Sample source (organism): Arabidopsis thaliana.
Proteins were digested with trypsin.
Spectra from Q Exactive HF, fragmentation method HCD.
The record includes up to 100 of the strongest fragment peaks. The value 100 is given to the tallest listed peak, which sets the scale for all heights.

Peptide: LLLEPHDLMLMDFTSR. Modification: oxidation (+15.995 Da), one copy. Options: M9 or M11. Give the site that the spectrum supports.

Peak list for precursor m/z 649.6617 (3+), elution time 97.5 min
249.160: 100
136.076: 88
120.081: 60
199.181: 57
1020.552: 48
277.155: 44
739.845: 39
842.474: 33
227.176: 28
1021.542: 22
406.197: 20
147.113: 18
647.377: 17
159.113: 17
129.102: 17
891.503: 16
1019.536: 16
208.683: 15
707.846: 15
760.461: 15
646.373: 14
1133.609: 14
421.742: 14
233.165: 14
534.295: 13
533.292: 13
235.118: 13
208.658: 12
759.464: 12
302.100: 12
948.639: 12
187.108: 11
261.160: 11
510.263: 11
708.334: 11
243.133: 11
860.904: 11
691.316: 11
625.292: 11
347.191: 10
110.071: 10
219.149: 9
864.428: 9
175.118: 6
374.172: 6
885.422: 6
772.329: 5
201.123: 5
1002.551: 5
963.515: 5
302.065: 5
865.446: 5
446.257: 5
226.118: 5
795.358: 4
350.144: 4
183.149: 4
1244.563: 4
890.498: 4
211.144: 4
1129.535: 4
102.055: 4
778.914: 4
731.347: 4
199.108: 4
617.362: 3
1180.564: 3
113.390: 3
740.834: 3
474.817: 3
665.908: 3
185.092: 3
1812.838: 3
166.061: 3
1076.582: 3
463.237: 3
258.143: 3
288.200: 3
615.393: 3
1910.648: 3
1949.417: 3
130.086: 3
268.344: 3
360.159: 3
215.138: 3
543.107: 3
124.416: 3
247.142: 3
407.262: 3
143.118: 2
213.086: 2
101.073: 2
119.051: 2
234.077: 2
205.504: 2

M11 accounts for y6 at 772.329 and y7 at 885.422, which M9 cannot do. The position is M11, as in LLLEPHDLMLM[+15.9949]DFTSR.

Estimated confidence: confident, 99%
Labelled peaks: {"102.06": "imm E", "110.07": "imm H", "120.08": "imm F", "175.12": "y1", "199.18": "a2", "227.18": "b2", "350.14": "int(PHD)", "360.16": "int(DLM)", "510.26": "y4", "625.29": "y5", "691.32": "y11^2", "707.85": "y12-CH4SO^2", "708.33": "y6-CH4SO", "739.85": "y12^2", "772.33": "y6", "795.36": "y13-H2O^2", "860.90": "y14^2", "885.42": "y7", "1129.54": "y9", "1180.56": "y10-CH4SO", "1244.56": "y10"}
Probable second peptide in the scan: YLEMLLSVAEK, charge 2, m/z 648.35; its peaks: y1 147.11, b2 277.16, y3 347.19, b3 406.20, y4 446.26, y5 533.29, y6 646.37, y7 759.46, y8 890.50, y9 1019.54